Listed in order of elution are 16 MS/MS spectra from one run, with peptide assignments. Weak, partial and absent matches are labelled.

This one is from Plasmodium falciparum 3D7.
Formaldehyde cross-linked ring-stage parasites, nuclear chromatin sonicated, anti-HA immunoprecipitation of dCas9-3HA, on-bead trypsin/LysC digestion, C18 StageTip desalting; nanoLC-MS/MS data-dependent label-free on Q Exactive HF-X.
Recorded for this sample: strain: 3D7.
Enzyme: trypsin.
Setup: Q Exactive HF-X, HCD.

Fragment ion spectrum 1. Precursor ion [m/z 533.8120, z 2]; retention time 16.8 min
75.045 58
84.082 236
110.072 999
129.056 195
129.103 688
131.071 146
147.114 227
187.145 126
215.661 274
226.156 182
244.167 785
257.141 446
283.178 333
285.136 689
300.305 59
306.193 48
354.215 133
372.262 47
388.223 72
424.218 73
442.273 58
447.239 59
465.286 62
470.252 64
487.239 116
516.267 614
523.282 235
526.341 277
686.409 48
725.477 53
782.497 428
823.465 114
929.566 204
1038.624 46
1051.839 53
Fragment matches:
  84.082 imm. K-NH3
  110.072 imm. H
  129.103 y1-H2O
  147.114 y1
  226.156 y2-H2O
  244.167 y2
  257.141 a2
  283.178 internal PGK
  285.136 b2
  354.215 internal GKAP
  372.262 y3
  465.286 y9^2
  470.252 b4
  523.282 b5-H2O
  526.341 y5
  725.477 y7
  782.497 y8
  823.465 b8
  929.566 y9
Interpretation: HFGKAPGKPK (confidence 99%)
Observed mass: 1065.609 Da

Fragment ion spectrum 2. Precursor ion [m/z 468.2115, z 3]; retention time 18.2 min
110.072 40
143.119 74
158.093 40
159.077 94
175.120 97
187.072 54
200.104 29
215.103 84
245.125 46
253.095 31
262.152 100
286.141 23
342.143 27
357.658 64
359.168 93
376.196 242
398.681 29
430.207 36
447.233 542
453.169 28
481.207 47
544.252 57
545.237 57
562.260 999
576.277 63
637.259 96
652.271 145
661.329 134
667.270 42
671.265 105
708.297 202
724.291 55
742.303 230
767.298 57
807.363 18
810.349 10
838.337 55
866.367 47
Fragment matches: no ion series assigned
Interpretation: unassigned
Observed mass: 1401.613 Da

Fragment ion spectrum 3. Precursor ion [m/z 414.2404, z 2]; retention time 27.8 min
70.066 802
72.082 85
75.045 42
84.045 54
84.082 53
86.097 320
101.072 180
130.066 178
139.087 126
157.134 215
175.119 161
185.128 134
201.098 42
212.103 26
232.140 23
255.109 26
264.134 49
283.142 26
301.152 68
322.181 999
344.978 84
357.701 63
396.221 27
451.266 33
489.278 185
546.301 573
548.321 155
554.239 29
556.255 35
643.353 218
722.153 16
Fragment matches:
  70.066 imm. P
  86.097 imm. L/I
  157.134 a2
  175.119 y1
  185.128 b2
  212.103 internal PGG
  232.140 y2
  283.142 internal APGG
  322.181 y7^2
  357.701 y8^2
  396.221 b5
  489.278 y5
  546.301 y6
  643.353 y7
Interpretation: LAPGGSIGR (confidence 99%)
Observed mass: 826.466 Da

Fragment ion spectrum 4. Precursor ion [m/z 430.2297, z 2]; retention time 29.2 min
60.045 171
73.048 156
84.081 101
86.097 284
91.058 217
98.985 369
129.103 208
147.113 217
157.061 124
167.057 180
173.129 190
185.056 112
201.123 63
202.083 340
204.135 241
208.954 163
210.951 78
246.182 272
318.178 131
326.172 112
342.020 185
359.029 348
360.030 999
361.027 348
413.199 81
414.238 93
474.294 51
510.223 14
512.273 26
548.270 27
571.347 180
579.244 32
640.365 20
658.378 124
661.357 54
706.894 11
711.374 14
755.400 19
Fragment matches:
  60.045 a1
  84.081 imm. K-NH3
  86.097 imm. L/I
  129.103 y1-H2O
  147.113 y1
  185.056 b2-NH3
  202.083 b2
  246.182 y2
  326.172 internal PLD
  474.294 y4
  571.347 y5
  640.365 y6-H2O
  658.378 y6
  755.400 y7-NH3
Interpretation: SNSPLDVK (confidence 99%)
Observed mass: 858.445 Da

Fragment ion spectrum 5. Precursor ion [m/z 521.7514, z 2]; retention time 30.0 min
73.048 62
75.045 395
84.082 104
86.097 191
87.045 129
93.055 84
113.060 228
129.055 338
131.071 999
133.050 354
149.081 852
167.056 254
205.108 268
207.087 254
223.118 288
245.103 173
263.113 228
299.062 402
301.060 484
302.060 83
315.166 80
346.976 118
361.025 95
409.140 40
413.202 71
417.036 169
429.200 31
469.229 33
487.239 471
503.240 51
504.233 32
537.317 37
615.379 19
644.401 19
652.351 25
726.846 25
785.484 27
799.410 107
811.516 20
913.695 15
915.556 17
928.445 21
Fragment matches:
  84.082 imm. K-NH3
  537.317 y4
  652.351 y5
  799.410 y6
  928.445 y7
Interpretation: NEFDRFSK (confidence 90%)
Observed mass: 1041.488 Da

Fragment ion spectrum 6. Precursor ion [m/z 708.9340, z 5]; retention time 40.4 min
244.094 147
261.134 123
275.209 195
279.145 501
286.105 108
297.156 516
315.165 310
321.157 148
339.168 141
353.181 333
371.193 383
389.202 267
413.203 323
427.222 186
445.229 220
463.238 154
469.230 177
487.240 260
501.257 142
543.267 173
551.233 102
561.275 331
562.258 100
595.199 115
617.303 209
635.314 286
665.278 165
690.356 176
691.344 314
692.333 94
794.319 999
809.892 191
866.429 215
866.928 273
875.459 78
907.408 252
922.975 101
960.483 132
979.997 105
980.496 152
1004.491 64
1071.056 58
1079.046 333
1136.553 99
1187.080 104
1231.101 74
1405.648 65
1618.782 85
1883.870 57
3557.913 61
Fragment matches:
  275.209 y2
  469.230 y12^3
  551.233 b5
  665.278 b6
  794.319 b7
  809.892 y14^2
  866.429 y15^2
  866.928 y15^2 iso1
  907.408 b8
  922.975 y16^2
  979.997 y17^2
  980.496 y17^2 iso1
  1079.046 y19^2
  1136.553 y20^2
  1187.080 y21^2
  1405.648 y12
  1618.782 y14
Interpretation: NAHNNNEISSSTDPTNIINVNDKDNENSVDKK (confidence 90%)
Observed mass: 3539.634 Da

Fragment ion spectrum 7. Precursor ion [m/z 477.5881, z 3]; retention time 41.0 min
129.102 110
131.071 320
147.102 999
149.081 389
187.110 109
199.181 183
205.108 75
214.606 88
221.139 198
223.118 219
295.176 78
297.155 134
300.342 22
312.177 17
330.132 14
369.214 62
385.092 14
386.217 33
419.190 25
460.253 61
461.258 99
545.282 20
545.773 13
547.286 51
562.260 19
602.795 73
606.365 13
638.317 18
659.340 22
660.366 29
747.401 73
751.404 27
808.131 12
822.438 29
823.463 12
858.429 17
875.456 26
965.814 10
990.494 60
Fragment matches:
  199.181 a2
  419.190 y3
  545.282 y9^2
  547.286 y4
  602.795 y10^2
  659.340 y11^2
  660.366 y5
  747.401 y6
  858.429 y7-NH3
  875.456 y7
  990.494 y8
Interpretation: IIDVDQSLKEDR (confidence 99%)
Observed mass: 1429.742 Da

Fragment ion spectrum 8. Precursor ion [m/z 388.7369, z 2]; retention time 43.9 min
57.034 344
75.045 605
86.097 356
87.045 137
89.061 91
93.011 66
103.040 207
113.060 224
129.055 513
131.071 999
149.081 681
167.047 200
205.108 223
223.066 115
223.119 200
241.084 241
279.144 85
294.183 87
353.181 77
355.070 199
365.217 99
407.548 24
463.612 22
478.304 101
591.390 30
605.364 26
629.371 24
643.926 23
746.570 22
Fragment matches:
  86.097 imm. L/I
  294.183 y2
  365.217 y3
  478.304 y4
  591.390 y5
Interpretation: NAIIAFK (confidence 90%)
Observed mass: 775.459 Da

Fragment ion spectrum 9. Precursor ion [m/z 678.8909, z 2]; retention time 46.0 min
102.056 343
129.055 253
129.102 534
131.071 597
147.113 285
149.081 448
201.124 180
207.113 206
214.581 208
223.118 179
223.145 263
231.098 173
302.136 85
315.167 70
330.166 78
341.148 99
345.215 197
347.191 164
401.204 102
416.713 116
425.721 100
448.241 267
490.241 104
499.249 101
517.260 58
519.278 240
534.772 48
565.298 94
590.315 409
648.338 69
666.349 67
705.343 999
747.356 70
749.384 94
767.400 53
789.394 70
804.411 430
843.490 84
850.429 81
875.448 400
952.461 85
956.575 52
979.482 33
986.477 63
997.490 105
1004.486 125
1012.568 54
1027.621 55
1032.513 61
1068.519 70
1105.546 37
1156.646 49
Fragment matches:
  102.056 imm. E
  129.102 y1-H2O
  147.113 y1
  201.124 b2
  330.166 b3
  345.215 y3
  401.204 b4
  843.490 y7
  956.575 y8
  1012.568 b9
  1027.621 y9
  1156.646 y10
Interpretation: SLEALKELQPTK (confidence 90%)
Observed mass: 1355.767 Da

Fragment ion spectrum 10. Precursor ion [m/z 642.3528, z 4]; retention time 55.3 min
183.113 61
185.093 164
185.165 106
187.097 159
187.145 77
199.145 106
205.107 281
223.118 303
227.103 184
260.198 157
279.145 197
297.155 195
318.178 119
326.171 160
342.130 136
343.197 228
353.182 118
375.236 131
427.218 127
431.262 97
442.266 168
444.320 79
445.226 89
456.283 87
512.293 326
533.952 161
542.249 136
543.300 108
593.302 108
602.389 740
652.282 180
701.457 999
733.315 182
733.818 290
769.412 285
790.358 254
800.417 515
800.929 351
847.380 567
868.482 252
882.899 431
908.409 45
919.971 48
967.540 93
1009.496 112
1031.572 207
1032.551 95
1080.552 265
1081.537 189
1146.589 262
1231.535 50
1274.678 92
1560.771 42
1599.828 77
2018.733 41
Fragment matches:
  199.145 b2
  326.171 b6-NH3^2
  342.130 internal PDE
  343.197 internal VKD
  375.236 y3
  512.293 y4
  533.952 y14^3
  542.249 internal PDETV
  769.412 b7
  800.417 y14^2
  868.482 b8
  967.540 b9
  1031.572 y9
  1146.589 y10
  1274.678 y11
  1599.828 y14
Interpretation: VVKPDETVVPEVKDGYSVIHLSR (confidence 90%)
Observed mass: 2565.382 Da

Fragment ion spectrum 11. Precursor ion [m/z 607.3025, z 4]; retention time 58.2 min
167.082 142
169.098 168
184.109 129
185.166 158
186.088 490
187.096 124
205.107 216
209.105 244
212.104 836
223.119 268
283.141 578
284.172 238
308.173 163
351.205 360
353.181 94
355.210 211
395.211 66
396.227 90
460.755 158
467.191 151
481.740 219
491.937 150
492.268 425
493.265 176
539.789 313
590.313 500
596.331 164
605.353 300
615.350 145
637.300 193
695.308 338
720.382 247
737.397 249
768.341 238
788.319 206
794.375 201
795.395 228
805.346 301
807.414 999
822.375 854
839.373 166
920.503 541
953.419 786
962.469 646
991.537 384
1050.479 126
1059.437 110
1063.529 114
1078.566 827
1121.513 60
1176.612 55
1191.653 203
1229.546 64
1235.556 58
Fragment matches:
  539.789 y9^2
  596.331 y10^2
  991.537 y8
  1078.566 y9
  1191.653 y10
Interpretation: FLEELNNM(ox)NNISFDIINEIK (confidence 60%)
Observed mass: 2425.181 Da

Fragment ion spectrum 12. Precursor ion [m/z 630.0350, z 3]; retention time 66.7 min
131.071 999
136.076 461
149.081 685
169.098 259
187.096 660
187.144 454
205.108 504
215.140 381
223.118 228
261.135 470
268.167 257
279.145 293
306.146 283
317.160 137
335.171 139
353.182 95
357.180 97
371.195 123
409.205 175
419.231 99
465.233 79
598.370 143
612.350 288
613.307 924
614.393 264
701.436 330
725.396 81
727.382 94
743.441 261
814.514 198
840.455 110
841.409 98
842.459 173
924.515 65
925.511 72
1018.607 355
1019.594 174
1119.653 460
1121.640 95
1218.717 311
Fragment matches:
  187.144 a2
  215.140 b2
  268.167 internal PAV
  306.146 internal TGF
  357.180 internal TSPA
  419.231 internal TGFL
  614.393 y5
  701.436 y6
  743.441 y14^2
  814.514 y7
  1018.607 y9
  1119.653 y10
  1218.717 y11
Interpretation: LTTSPAVVTGFLSPTLRK (confidence 90%)
Observed mass: 1887.083 Da

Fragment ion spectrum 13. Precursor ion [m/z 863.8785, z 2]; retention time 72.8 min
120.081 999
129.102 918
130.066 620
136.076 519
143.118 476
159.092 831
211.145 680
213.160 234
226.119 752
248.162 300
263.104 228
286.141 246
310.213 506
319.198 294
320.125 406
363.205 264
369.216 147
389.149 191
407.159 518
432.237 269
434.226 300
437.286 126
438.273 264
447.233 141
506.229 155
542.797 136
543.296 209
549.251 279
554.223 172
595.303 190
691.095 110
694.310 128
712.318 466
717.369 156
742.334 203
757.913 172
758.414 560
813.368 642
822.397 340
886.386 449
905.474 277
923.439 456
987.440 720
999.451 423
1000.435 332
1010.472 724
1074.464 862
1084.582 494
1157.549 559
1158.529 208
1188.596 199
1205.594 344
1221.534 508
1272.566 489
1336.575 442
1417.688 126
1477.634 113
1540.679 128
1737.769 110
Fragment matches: no ion series assigned
Interpretation: no reliable match
Observed mass: 1725.742 Da

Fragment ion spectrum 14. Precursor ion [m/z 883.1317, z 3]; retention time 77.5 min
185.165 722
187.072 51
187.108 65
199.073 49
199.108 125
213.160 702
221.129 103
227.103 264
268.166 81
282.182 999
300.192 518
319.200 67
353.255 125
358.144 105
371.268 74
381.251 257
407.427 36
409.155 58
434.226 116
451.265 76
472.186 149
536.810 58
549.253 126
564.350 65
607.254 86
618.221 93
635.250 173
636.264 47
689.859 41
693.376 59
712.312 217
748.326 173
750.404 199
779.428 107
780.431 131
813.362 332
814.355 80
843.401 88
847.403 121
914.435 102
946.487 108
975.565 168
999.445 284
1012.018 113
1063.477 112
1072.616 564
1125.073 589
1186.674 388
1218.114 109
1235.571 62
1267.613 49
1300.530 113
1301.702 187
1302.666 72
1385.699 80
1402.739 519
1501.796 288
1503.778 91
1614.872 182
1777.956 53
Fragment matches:
  185.165 a2
  187.072 internal GE
  187.108 internal VS
  199.108 internal PE-CO
  213.160 b2
  227.103 internal PE
  282.182 b3-H2O
  300.192 b3
  358.144 internal PEM
  381.251 b4-H2O
  409.155 internal MNY
  451.265 y3
  472.186 internal PEMN
  536.810 y9^2
  564.350 y4
  635.250 internal PEMNY
  750.404 y6
  946.487 y16^2
  975.565 y8
  1012.018 y17^2
  1072.616 y9
  1125.073 y19^2
  1186.674 y10
  1218.114 y21^2
  1301.702 y11
  1385.699 y12-NH3
  1402.739 y12
  1501.796 y13
  1614.872 y14
  1777.956 y15
Interpretation: LVSVPEMNYLVTDNPPKGELYLR (confidence 99%)
Observed mass: 2646.373 Da

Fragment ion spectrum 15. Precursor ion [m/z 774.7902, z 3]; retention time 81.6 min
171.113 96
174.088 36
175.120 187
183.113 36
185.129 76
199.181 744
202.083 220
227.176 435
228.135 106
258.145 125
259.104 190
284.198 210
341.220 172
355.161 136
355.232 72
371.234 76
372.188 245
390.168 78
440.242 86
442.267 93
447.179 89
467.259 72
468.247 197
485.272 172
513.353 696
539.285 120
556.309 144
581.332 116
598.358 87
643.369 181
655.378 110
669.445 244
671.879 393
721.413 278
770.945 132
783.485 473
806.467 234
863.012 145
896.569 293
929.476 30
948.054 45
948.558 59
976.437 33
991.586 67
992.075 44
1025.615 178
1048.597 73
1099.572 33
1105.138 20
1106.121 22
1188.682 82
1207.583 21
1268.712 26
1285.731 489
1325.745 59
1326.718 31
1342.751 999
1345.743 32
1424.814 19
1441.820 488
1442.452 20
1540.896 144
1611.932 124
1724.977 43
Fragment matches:
  171.113 internal GL
  174.088 internal NS-CO
  175.120 y1
  185.129 internal LA
  199.181 a2
  202.083 internal NS
  227.176 b2
  228.135 internal LN
  258.145 internal SGL
  259.104 internal NSG
  284.198 internal GLL
  341.220 b3
  355.232 internal GLLA
  372.188 internal LNSG
  390.168 internal PYE
  467.259 b5-H2O
  468.247 b5-NH3
  485.272 b5
  513.353 y4
  581.332 b6-NH3
  598.358 b6
  643.369 y11^2
  669.445 y6
  671.879 y12^2
  721.413 y13^2
  770.945 y14^2
  783.485 y7
  806.467 y15^2
  863.012 y16^2
  896.569 y8
  948.054 y18^2
  948.558 y18^2 iso1
  991.586 y19^2
  1025.615 y9
  1048.597 y20^2
  1105.138 y21^2
  1188.682 y10
  1268.712 y11-NH3
  1285.731 y11
  1342.751 y12
  1441.820 y13
  1540.896 y14
  1611.932 y15
Interpretation: ILNSGLLAVVGPYEINGVPLKR (confidence 99%)
Observed mass: 2321.349 Da

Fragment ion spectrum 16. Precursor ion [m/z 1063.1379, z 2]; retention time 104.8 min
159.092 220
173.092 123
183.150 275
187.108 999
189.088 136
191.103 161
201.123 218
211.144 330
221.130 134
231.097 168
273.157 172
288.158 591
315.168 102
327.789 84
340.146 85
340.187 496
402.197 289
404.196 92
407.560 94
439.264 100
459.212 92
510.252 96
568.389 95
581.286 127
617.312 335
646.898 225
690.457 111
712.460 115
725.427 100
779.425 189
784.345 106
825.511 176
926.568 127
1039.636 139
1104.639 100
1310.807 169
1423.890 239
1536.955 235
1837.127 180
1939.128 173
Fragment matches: no ion series assigned
Interpretation: none found
Observed mass: 2124.261 Da